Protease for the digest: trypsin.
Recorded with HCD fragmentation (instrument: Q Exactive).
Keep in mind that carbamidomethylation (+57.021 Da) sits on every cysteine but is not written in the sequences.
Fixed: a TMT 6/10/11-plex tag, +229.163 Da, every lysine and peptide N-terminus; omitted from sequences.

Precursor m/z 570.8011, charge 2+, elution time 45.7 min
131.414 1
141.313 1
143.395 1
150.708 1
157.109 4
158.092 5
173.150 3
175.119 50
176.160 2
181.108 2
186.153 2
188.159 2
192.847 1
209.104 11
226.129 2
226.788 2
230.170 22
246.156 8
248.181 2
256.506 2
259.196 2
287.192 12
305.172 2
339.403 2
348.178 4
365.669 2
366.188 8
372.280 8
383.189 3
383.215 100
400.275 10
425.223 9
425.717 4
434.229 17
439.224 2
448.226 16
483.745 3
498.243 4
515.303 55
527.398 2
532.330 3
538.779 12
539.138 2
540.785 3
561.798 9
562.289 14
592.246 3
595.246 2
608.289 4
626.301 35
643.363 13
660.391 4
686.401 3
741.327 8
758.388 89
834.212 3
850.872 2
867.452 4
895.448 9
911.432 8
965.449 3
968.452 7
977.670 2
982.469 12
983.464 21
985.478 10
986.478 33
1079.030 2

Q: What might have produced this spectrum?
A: GLDQDHAR (0.99)

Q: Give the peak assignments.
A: 175.119 = y1, 246.156 = y2, 383.215 = y3, 498.243 = y4, 626.301 = y5, 741.327 = y6, 287.192 = b1, 400.275 = b2, 515.303 = b3, 643.363 = b4, 758.388 = b5, 895.448 = b6, 448.226 = b6++, 483.745 = b7++, 157.109 = y1-H2O, 158.092 = y1-NH3, 366.188 = y3-NH3, 608.289 = y5-H2O, 439.224 = b6-H2O++, 259.196 = a1, 372.280 = a2, 867.452 = a6, 561.798 = parent-H2O++, 562.289 = parent-NH3++, 181.108 = HA-CO internal, 209.104 = HA internal, 230.170 = intact tag

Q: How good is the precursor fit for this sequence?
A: The deviation from the calculated m/z of 570.8016 is -0.9 ppm.

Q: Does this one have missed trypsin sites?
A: No.

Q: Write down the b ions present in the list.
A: b1, b2, b3, b4, b5, b6 and b7.

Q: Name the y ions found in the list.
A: y1, y2, y3, y4, y5 and y6.